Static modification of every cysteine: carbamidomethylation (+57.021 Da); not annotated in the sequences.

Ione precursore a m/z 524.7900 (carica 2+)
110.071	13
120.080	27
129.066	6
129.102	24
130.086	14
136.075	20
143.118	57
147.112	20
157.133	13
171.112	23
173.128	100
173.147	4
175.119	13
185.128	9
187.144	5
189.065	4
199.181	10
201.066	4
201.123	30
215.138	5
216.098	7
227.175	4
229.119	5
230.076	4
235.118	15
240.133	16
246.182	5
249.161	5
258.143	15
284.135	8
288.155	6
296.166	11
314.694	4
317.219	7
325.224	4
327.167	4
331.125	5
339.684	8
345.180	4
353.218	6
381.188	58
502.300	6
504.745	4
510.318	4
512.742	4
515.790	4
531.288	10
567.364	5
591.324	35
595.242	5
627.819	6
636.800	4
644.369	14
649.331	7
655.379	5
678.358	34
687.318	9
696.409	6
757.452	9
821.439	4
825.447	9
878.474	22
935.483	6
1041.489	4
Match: GISLSPLPHQ [99%]
Mods: none
Formula: C47H77N13O14
Error: -5.6 ppm
Matched intensity: 39%
Bonds covered: 6 of 9
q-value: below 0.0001
From protein: Large ribosomal subunit protein mL52 (Mrpl52, A0A9J7EYE8)
Location: 112-121
Organism: Cricetulus griseus
Neutral mass: 1047.565 Da
Fragment ions:
imm H	110.071
y1-H2O+	129.066
a2+	143.118
b2+	171.112
b3-H2O+	240.133
b3+	258.143
y2+	284.135
internal-SLS	288.155
y5++	296.166
y6++	339.684
b4-H2O+	353.218
y3+	381.188
prec-H2O++	515.790
y5+	591.324
y6+	678.358
y8+	878.474

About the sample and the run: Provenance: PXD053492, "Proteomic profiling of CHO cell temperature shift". Material from Cricetulus griseus was analysed. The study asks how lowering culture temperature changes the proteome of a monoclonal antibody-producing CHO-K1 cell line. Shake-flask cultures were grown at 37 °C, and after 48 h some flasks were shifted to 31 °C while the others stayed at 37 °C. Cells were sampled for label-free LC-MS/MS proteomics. Conditions of this sample: strain: CHO-K1 (monoclonal antibody producing); material: cells; medium: SFM-II; treatment: 37 °C (no shift). Enzyme: trypsin. The instrument was Orbitrap Eclipse, and the fragmentation method was HCD.